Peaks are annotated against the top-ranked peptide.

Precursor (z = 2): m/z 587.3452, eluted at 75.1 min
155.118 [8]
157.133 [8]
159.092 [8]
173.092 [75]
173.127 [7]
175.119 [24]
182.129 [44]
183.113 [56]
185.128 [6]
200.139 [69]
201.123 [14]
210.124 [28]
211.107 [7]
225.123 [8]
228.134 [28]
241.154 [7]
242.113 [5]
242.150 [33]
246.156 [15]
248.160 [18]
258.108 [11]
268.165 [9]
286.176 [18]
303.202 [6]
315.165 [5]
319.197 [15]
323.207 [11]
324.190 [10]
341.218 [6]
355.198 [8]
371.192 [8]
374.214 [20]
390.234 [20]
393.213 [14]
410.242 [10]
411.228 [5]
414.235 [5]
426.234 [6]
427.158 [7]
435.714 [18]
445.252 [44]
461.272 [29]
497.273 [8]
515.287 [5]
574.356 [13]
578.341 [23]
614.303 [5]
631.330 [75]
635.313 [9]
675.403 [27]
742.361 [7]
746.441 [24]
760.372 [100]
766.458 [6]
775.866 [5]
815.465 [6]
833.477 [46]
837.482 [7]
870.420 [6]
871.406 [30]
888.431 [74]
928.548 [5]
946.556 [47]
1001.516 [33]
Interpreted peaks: 200.139: a2 | 210.124: b2-H2O | 211.107: b2-NH3 | 228.134: b2 | 248.160: y2 | 315.165: int AAAT | 319.197: y3 | 323.207: b3-H2O | 324.190: b3-NH3 | 341.218: b3 | 390.234: y4 | 410.242: b4-H2O | 461.272: y5 | 574.356: y6 | 578.341: precursor-H2O²⁺ | 675.403: y7 | 746.441: y8 | 815.465: y9-H2O | 833.477: y9 | 837.482: b9-H2O | 928.548: y10-H2O | 946.556: y10
Interpretation: QVLSATIAAATK
Estimated probability: 0.99
Next best: none
Calculated mass: 1172.6765 Da | Matched intensity: 35% | Neutral mass: 1172.676 Da
Further peaks fit a co-eluting peptide: TALQEWAQAR (2+, m/z 587.30): 173.092: b2 | 175.119: y1 | 246.156: y2 | 286.176: b3 | 374.214: y3 | 414.235: b4 | 445.252: y4 | 631.330: y5 | 760.372: y6 | 888.431: y7 | 1001.516: y8

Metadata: Species listed for the study: Alteromonas macleodii and Ruegeria pomeroyi DSS-3. The sample: strain: DSS-3; material: cells; medium: acetate. Cleaved with trypsin. For these measurements the instrument was Orbitrap Fusion.